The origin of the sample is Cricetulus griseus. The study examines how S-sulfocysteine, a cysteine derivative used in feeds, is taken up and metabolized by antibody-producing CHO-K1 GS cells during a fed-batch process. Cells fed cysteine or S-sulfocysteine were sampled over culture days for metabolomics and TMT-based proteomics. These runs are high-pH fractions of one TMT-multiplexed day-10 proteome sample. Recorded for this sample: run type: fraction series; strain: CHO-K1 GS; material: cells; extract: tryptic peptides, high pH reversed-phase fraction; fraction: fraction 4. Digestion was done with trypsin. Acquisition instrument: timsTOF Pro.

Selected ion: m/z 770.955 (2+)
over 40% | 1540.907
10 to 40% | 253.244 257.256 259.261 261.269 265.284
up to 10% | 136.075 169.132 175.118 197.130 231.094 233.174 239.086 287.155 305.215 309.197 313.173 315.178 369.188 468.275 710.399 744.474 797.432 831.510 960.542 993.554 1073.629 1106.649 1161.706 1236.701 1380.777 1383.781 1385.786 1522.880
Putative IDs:
* [+304.2071]-YIESPVLFLR: 0.90
PTMs: a TMTpro tag on the N-terminus; Explained intensity: 50%; Cleavages seen: 7 of 9; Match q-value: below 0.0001; From protein: Tubulin tyrosine ligase-like family, member 12 (Ttll12, G3HXU0); Protein's organism: Cricetulus griseus; Measured neutral mass: 1539.895 Da; Residues whose order the peaks leave open: P5-V6, F8-L9
Interpreted peaks: y1 175.12, y6 744.47, y7 831.51, y8 960.54, y9 1073.63, b1 468.28, b3 710.40, b4 797.43, b6 993.55, b7 1106.65, prec 1540.91, imm. Y 136.08, tag ion 305.22